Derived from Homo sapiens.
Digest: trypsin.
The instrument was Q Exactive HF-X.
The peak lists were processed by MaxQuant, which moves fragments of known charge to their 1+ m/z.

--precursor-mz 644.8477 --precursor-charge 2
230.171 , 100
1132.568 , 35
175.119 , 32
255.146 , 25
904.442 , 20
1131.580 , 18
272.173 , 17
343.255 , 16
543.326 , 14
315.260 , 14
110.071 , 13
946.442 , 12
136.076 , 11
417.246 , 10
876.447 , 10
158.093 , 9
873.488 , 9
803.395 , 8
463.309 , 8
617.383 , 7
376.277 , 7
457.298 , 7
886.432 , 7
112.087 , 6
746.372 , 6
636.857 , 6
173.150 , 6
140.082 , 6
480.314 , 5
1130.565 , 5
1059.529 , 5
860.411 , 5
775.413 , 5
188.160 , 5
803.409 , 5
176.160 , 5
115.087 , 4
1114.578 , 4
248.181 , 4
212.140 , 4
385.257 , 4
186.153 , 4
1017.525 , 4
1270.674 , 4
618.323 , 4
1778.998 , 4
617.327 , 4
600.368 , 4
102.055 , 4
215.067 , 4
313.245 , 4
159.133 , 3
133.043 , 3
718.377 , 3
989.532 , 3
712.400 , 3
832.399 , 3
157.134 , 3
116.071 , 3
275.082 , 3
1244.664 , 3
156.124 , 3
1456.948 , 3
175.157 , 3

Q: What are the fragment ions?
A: {"y1": 175.119, "y2": 272.173, "y3": 385.257, "y5": 543.326, "y7": 832.399, "y8": 946.442, "b1": 343.255, "b2": 457.298, "b3": 617.327, "b4": 746.372, "b5": 803.395, "b6": 904.442, "b7": 1017.525, "b8": 1114.578, "y1-NH3": 158.093, "y2-NH3": 255.146, "b6-H2O": 886.432, "a1": 315.260, "a4": 718.377, "a6": 876.447, "a7": 989.532, "Imm-E": 102.055, "Imm-R-NH3": 112.087, "Imm-C(cam)": 133.043, "intact tag": 230.171}

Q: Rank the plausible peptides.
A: (+229.16)-INC(+57.02)EGTIPR
Conf.: near certain, 99%

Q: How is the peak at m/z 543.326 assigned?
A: The signal at m/z 543.326 corresponds to y5, namely the last 5 residues (GTIPR), charge 1+.

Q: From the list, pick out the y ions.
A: y1, y2, y3, y5, y7 and y8.

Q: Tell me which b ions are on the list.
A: b1, b2, b3, b4, b5, b6, b7 and b8.